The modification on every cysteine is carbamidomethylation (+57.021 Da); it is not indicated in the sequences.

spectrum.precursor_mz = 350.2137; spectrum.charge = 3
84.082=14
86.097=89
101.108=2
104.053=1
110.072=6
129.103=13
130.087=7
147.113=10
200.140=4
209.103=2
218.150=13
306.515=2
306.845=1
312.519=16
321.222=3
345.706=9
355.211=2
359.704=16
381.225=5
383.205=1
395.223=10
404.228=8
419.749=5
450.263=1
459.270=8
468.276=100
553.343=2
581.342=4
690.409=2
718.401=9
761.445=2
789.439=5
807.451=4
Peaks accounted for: [(84.08, "Imm-K-NH3"), (86.10, "Imm-L/I"), (101.11, "Imm-K"), (110.07, "Imm-H"), (129.10, "y1-H2O"), (130.09, "y1-NH3"), (147.11, "y1"), (200.14, "y2-H2O"), (209.10, "int(HA)"), (218.15, "y2"), (312.52, "y8+++"), (355.21, "y3"), (383.21, "int(PER)"), (419.75, "y7++"), (459.27, "y8-H2O++"), (468.28, "y8++"), (553.34, "y5"), (581.34, "int(PERVV)"), (718.40, "int(PERVVH)")]
Interpretation: IPERVVHAK
Probability: 99%
Elemental formula: C47H81N15O12 | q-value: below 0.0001 | Precursor neutral mass: 1047.619 Da | Order not shown by the fragments: E3-R4

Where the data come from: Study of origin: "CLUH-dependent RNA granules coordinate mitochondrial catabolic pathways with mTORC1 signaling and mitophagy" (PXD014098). This one is from Mus musculus. Experimental condition: material: primary hepatocytes; genotype: liver-specific Cluh knockout. The peptides result from digestion with trypsin. Setup: Q Exactive, HCD.